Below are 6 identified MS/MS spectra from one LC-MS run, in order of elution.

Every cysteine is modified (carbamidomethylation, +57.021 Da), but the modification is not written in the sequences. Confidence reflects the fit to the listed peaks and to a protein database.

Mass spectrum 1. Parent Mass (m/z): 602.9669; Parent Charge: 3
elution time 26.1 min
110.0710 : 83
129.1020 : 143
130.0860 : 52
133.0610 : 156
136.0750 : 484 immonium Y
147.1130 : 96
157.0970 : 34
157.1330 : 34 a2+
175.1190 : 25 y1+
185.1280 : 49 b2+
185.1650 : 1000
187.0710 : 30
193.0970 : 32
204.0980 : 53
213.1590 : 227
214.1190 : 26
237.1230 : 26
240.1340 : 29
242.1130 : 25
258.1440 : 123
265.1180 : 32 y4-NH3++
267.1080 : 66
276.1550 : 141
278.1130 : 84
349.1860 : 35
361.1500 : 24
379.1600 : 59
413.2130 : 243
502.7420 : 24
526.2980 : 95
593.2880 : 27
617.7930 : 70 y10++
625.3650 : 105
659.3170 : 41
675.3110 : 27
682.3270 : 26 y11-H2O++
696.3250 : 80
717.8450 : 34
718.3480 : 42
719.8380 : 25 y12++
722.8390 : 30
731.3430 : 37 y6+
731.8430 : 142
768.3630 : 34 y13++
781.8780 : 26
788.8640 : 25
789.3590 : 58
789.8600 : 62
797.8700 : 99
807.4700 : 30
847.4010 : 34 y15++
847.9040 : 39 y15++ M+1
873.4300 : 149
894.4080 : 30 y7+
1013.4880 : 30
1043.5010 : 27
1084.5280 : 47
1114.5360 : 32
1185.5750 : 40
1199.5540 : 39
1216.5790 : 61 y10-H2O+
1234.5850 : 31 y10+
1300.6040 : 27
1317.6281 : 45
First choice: LASPGFPDKYANNQER (99%)

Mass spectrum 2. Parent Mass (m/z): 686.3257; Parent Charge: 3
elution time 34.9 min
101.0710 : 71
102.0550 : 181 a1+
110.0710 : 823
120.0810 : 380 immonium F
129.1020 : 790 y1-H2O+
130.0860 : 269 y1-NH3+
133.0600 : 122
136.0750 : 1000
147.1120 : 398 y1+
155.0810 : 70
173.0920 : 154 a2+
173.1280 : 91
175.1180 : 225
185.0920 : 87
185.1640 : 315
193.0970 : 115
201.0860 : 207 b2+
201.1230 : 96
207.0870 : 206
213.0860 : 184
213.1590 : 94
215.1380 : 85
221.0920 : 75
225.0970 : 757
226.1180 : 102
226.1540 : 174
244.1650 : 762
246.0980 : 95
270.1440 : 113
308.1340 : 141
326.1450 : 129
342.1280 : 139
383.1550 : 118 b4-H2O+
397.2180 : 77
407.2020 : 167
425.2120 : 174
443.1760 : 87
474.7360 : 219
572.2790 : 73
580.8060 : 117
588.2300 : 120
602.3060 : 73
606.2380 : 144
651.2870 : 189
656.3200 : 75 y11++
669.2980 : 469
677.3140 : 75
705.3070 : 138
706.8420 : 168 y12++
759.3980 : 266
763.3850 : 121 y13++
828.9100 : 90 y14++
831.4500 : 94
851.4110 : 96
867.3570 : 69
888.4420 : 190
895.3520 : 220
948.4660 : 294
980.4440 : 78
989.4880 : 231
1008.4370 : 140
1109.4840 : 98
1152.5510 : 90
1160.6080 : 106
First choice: EAAEMLTADMDAERKFTK (90%)

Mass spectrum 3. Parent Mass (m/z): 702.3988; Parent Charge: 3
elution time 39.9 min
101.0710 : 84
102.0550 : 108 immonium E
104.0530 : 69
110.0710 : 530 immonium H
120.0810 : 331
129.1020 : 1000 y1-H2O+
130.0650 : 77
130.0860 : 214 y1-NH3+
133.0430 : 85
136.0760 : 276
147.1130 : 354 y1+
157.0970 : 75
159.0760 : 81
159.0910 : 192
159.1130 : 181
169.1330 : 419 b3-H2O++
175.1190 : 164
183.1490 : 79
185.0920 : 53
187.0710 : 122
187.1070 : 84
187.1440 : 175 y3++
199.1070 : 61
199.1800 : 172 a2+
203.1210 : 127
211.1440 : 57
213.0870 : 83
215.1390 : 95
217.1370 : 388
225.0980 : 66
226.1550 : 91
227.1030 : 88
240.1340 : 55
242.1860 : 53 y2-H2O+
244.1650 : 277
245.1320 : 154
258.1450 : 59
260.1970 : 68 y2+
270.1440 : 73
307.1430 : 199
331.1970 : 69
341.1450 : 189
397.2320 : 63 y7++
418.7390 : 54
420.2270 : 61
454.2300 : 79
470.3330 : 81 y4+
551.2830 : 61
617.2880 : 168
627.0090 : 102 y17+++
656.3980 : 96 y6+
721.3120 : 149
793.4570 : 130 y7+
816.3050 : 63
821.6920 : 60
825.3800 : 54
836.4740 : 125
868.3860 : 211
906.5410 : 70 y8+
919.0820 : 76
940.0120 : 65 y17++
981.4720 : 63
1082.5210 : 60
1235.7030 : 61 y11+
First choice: LIKEGETVTEVIHGEPIIK (99%)

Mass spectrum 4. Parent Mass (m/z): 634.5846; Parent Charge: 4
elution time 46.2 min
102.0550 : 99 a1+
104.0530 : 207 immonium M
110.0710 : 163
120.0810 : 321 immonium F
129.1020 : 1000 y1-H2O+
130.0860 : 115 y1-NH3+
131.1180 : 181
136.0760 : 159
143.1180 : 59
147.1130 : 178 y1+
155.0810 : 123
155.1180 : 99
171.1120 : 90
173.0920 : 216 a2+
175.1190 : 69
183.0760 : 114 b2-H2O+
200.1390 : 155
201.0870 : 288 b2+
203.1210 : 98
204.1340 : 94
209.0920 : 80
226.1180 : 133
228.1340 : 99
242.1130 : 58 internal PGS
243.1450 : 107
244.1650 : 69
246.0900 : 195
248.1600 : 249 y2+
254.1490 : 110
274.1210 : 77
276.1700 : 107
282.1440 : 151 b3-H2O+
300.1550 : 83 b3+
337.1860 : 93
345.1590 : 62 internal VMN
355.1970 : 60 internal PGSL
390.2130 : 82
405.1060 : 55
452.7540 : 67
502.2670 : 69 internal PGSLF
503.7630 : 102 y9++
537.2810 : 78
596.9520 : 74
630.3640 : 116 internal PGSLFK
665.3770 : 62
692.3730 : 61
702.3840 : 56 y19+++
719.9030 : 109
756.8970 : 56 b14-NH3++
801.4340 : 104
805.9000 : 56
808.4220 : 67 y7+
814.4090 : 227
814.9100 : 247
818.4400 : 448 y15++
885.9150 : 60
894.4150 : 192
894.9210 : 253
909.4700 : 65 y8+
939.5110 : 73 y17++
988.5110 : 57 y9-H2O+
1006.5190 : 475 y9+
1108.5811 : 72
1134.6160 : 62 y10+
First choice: EAVMNINKPGSLFKPTNGFLETK (99%)

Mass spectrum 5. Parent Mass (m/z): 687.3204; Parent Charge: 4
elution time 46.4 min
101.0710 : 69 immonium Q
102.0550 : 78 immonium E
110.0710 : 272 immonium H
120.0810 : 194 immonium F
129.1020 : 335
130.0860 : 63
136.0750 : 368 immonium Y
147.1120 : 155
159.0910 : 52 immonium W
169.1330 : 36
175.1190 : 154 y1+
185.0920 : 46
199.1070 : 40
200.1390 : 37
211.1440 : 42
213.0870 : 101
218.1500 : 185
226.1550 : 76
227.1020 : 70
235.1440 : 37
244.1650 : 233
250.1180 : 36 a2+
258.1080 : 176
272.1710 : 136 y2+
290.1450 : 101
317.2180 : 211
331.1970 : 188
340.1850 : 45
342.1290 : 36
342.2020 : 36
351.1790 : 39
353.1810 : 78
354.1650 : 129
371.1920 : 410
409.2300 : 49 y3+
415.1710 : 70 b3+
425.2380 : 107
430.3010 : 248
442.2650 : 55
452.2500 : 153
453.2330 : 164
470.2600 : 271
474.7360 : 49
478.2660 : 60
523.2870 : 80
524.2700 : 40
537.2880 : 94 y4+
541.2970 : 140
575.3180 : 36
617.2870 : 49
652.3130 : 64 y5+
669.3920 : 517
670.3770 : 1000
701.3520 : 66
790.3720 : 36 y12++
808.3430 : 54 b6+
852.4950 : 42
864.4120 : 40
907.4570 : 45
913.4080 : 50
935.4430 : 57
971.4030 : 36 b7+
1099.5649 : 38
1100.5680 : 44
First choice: NYHMYVYPVHWQFSELDQHPR (90%)

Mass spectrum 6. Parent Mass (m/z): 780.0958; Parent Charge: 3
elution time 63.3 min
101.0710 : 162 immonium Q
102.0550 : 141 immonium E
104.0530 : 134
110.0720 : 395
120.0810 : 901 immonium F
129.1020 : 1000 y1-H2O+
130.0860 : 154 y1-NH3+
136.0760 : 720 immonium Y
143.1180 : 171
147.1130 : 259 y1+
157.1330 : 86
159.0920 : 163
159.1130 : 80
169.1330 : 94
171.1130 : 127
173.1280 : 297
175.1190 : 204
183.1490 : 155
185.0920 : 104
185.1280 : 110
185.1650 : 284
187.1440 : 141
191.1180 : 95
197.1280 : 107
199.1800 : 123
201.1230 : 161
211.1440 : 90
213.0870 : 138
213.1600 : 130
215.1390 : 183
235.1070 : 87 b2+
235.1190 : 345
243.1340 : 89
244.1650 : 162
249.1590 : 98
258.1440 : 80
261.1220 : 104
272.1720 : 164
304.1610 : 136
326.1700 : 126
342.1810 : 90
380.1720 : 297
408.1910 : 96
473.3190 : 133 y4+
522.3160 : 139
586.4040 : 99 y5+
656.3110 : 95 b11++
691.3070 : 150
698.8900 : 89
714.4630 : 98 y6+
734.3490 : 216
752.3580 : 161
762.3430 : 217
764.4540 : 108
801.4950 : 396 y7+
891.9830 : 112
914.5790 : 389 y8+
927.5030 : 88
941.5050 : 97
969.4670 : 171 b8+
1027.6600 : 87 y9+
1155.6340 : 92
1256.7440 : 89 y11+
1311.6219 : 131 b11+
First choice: FSIKSNYELNDILSQLGIRK (99%)

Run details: Enzyme: trypsin. Run on Q Exactive HF-X.